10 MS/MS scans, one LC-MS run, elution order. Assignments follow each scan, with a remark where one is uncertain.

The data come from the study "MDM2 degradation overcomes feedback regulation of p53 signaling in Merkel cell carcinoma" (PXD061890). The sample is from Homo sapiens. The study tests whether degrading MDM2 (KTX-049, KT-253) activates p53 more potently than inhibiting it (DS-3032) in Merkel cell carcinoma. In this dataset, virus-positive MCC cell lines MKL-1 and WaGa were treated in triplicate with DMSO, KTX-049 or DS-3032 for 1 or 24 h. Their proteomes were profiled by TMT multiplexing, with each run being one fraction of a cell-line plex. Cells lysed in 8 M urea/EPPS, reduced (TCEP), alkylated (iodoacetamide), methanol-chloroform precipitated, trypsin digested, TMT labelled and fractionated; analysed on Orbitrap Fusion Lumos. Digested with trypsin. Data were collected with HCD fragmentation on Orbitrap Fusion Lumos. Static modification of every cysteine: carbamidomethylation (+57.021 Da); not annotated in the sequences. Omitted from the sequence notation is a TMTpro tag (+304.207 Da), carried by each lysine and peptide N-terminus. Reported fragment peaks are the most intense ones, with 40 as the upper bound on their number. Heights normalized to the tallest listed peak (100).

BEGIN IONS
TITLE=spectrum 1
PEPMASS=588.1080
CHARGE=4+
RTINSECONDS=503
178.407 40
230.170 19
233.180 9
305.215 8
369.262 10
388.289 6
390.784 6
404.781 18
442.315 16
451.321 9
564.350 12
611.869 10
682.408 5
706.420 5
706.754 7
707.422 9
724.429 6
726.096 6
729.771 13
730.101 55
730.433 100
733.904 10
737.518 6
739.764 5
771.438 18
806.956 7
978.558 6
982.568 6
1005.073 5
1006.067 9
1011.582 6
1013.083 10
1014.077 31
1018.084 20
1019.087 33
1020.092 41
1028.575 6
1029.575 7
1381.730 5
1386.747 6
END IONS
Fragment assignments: y1 +K 451.321 | y2^2 +K 442.315 | y4^2 +ED 564.350 | y8^2 771.438 | y9^2 +A 806.956 | b1 +K 737.518 | b1^2 369.262 | b2^2 +A 404.781 | b6^2 611.869 | b8^2 +ED 733.904 | whole tag 305.215
Likeliest peptide: KAPTTDEDKK (confident, 99%)
Elemental formula: C79[13C]28H181N17[15N]8O31
Theoretical neutral mass: 2348.4058 Da
Explained intensity: 20%
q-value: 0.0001

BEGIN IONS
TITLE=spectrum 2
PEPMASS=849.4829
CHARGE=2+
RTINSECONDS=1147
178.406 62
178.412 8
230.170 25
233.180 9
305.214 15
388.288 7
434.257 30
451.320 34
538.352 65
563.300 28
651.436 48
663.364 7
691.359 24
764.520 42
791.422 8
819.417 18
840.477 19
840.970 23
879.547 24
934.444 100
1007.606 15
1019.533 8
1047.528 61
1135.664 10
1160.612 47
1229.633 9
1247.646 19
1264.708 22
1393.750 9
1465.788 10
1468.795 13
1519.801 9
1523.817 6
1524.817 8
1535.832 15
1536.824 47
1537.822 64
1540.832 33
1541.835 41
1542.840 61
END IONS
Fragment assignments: y1 +K 451.320 | y2 +S 538.352 | y3 +L 651.436 | y4 +I 764.520 | y5 +D 879.547 | y6 +Q 1007.606 | y7 +Q 1135.664 | y8 +E 1264.708 | b1 +E 434.257 | b2 +E 563.300 | b3 +Q 691.359 | b4 +Q 819.417 | b5 +D 934.444 | b6 +I 1047.528 | b7 +L 1160.612 | b8 +S 1247.646 | b8-H2O 1229.633 | a3 663.364 | a4 791.422 | a6 1019.533 | prec-H2O^2 840.477 | prec-NH3^2 840.970 | whole tag 305.214
Likeliest peptide: EEQQDILSK (confident, 99%)
Elemental formula: C61[13C]14H126N14[15N]4O25
Theoretical neutral mass: 1696.9493 Da
Explained intensity: 61%
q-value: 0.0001
From protein: Cyclin-G-associated kinase (GAK, O14976)

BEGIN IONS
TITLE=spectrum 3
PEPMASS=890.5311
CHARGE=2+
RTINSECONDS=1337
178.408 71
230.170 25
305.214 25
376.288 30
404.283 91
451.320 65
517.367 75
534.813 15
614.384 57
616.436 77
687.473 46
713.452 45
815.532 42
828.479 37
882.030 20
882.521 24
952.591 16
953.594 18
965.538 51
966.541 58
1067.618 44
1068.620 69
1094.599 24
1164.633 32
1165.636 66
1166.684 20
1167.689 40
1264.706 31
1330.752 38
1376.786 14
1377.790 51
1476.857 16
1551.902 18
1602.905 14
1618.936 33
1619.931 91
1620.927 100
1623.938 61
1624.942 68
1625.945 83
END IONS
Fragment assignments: y1 +K 451.320 | y2 +Y 614.384 | y3 +V 713.452 | y4 +D 828.479 | y5 +H 965.538 | y7 +AQ 1164.633 | y9 +LV 1376.786 | b1 +V 404.283 | b2 +L 517.367 | b3 +V 616.436 | b4 +A 687.473 | b5 +Q 815.532 | b6 +H 952.591 | b7 +D 1067.618 | b8 +V 1166.684 | a1 376.288 | prec-NH3^2 882.030 | whole tag 305.214 | b6 M+1 953.594 | y5 M+1 966.541
Likeliest peptide: VLVAQHDVYK (confident, 99%)
Elemental formula: C70[13C]14H136N16[15N]4O21
Theoretical neutral mass: 1779.0540 Da
Explained intensity: 48%
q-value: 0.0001
From protein: Electron transfer flavoprotein subunit alpha, mitochondrial (ETFA, P13804)

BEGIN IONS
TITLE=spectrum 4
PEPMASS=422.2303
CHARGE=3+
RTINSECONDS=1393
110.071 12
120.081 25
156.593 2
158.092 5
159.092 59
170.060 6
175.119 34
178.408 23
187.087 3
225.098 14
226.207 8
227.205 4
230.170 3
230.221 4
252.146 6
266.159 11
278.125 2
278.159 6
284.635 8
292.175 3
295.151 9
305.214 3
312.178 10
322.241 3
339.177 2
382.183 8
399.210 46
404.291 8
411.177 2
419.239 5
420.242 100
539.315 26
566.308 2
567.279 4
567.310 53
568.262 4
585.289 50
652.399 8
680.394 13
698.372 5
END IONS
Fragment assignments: y1 +R 175.119 | y2 +H 312.178 | y2^2 156.593 | y3 +S 399.210 | y4 +W 585.289 | y5 +L 698.372 | b1 +D 420.242 | b2 +F 567.310 | b3 +L 680.394 | y1-NH3 158.092 | y2-NH3 295.151 | y3-NH3 382.183 | y4-H2O 567.279 | y4-NH3 568.262 | y4-NH3^2 284.635 | a2 539.315 | a3 652.399 | int(SH) 225.098 | int(WSH) 411.177 | imm. H 110.071 | imm. F 120.081 | imm. W 159.092 | whole tag 305.214
Likeliest peptide: DFLWSHR (confident, 99%)
Elemental formula: C53[13C]7H86N14[15N]2O14
Theoretical neutral mass: 1263.6685 Da
Explained intensity: 83%
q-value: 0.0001
From protein: Phosphatidylinositol 4,5-bisphosphate 3-kinase catalytic subunit alpha isoform (PIK3CA, P42336)

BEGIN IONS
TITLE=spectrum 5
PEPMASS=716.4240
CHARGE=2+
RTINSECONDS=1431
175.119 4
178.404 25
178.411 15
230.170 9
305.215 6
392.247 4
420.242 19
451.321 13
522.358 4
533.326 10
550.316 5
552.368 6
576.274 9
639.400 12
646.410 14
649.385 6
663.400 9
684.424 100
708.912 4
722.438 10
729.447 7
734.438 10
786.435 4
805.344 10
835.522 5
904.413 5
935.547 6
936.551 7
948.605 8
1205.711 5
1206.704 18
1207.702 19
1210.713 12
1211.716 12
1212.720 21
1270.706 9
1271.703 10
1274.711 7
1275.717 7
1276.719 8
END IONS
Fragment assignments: y1 +K 451.321 | y2 +T 552.368 | y3 +S 639.400 | y4 +M(+15.99) 786.435 | b1 +D 420.242 | b2 +L 533.326 | b3 +L 646.410 | y4-CH4SO 722.438 | y5-CH4SO 835.522 | y6-CH4SO 948.605 | b4-CH4SO 729.447 | a1 392.247 | prec-CH4SO^2 684.424 | whole tag 305.215
Likeliest peptide: DLLM(+15.99)STK (confident, 99%)
Elemental formula: C50[13C]14H112N10[15N]4O19S
Theoretical neutral mass: 1430.8300 Da
Explained intensity: 46%
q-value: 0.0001
From protein: Neurobeachin (NBEA, Q8NFP9)

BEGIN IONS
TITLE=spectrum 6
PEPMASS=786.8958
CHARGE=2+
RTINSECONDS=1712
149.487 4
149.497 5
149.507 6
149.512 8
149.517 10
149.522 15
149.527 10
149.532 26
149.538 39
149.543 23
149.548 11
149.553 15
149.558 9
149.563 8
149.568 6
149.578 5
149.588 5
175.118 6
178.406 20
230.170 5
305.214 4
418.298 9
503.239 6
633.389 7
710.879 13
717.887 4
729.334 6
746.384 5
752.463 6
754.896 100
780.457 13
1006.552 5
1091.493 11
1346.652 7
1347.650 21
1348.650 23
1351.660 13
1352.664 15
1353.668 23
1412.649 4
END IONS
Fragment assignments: y1 +R 175.118 | b1 +L 418.298 | b3 +TN 633.389 | b4 +F 780.457 | b6 +PE 1006.552 | y4-CH4SO 503.239 | y6-CH4SO 729.334 | y9-CH4SO 1091.493 | a4 752.463 | prec-CH4SO^2 754.896 | whole tag 305.214
Likeliest peptide: LTNFPEMM(+15.99)NR (possible, 55%); LTNFPEM(+15.99)MNR (unlikely, 35%)
From protein: COP9 signalosome complex subunit 2 (COPS2, P61201)

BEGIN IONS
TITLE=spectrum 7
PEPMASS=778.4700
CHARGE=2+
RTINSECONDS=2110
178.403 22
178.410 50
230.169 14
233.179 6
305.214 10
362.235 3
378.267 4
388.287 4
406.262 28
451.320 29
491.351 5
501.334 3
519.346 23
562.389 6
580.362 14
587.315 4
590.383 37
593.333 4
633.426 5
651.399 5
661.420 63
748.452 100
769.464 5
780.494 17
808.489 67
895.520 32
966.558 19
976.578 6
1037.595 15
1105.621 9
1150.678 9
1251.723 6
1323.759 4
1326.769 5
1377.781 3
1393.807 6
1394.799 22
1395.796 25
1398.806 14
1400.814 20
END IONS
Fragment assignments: y1 +K 451.320 | y2 +E 580.362 | y3 +A 651.399 | y4 +P 748.452 | y5 +F 895.520 | y6 +A 966.558 | y7 +A 1037.595 | y8 +L 1150.678 | b1 +T 406.262 | b2 +L 519.346 | b3 +A 590.383 | b4 +A 661.420 | b5 +F 808.489 | b7 +PA 976.578 | b8 +E 1105.621 | b2-H2O 501.334 | a1 378.267 | a2 491.351 | a3 562.389 | a4 633.426 | a5 780.494 | prec-H2O^2 769.464 | whole tag 305.214
Likeliest peptide: TLAAFPAEK (confident, 99%)
Elemental formula: C60[13C]14H120N12[15N]4O19
Theoretical neutral mass: 1554.9267 Da
Explained intensity: 71%
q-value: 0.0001
From protein: Serine/threonine-protein phosphatase CPPED1 (CPPED1, Q9BRF8)

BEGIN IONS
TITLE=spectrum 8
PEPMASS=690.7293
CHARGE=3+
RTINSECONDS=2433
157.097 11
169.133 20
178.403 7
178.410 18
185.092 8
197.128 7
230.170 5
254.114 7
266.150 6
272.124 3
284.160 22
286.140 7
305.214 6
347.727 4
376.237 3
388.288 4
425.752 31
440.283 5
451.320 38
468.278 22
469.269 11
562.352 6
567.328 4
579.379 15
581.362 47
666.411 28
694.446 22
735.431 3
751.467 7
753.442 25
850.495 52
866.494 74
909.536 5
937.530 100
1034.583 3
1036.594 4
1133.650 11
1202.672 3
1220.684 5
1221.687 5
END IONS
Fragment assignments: y1 +K 451.320 | y2 +Q 579.379 | y3 +S 666.411 | y4 +S 753.442 | y5 +P 850.495 | y5^2 425.752 | y6^2 +S 469.269 | y7 +V 1036.594 | y8^2 +P 567.328 | b1 +Y 468.278 | b2 +L 581.362 | b3 +L 694.446 | b4 +G 751.467 | b5 +D 866.494 | b6 +A 937.530 | b7 +P 1034.583 | b8 +V 1133.650 | b9 +S 1220.684 | y2-NH3 562.352 | y4-H2O 735.431 | b9-H2O 1202.672 | a1 440.283 | a6 909.536 | int(SP-CO) 157.097 | int(PV-CO) 169.133 | int(SP) 185.092 | int(PV) 197.128 | int(SPS-H2O) 254.114 | int(PVS-H2O) 266.150 | int(SPS) 272.124 | int(PVS) 284.160 | int(LGD) 286.140 | whole tag 305.214 | b9 M+1 1221.687
Likeliest peptide: YLLGDAPVSPSSQK (confident, 99%)
Elemental formula: C81[13C]14H154N18[15N]4O28
Theoretical neutral mass: 2069.1654 Da
Explained intensity: 94%
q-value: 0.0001
From protein: Telomeric repeat-binding factor 2-interacting protein 1 (TERF2IP, Q9NYB0)

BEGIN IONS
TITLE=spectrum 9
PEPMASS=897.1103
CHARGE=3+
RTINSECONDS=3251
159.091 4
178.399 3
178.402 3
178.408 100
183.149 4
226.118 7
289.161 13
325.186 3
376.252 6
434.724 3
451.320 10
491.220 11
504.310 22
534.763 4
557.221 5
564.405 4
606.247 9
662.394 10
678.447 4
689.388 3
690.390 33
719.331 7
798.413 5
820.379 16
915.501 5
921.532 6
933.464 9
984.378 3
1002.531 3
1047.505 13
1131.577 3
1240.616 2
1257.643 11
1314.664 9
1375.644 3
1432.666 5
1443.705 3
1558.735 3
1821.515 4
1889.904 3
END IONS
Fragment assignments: y3 +GGR 289.161 | y5 +SD 491.220 | y6 +D 606.247 | y7 +L 719.331 | y8 +T 820.379 | y9 +L 933.464 | y10 +N 1047.505 | y12 +PL 1257.643 | y13 +G 1314.664 | y14 +E 1443.705 | y15 +D 1558.735 | b1 +A 376.252 | b2 +Q 504.310 | b3 +W 690.390 | b5 +PQ 915.501 | b6 +S 1002.531 | b7 +E 1131.577 | b9 +DE 1375.644 | b10 +G 1432.666 | y12-NH3 1240.616 | a3 662.394 | int(PQ) 226.118 | int(PLN) 325.186 | int(PQSED) 557.221 | imm. W 159.091
Likeliest peptide: AQWPQSEDEGPLNLTLDSDGGR (confident, 99%)
Elemental formula: C108[13C]7H178N30[15N]2O42
Theoretical neutral mass: 2688.2952 Da
Explained intensity: 58%
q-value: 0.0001
From protein: Isoform 3 of Protein Wiz (WIZ, O95785-3)

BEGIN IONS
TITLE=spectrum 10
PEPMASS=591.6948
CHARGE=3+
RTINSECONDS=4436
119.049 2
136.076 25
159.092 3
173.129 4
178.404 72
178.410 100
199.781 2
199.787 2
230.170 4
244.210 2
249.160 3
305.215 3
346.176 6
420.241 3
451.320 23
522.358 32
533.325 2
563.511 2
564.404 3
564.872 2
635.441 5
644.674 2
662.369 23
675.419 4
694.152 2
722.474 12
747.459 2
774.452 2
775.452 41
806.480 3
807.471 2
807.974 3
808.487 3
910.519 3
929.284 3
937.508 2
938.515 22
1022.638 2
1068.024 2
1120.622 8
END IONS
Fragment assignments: y1 +K 451.320 | y2 +A 522.358 | y3 +I 635.441 | y4 +S 722.474 | b1 +D 420.241 | b2 +L 533.325 | b3 +E 662.369 | b4 +L 775.452 | b5 +Y 938.515 | b7-H2O 1120.622 | a4 747.459 | a5 910.519 | imm. Y 136.076 | whole tag 305.215
Likeliest peptide: DLELYISIAK (confident, 99%)
Elemental formula: C70[13C]14H139N13[15N]4O23
Theoretical neutral mass: 1772.0581 Da
Explained intensity: 47%
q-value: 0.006
From protein: Focadhesin (FOCAD, Q5VW36)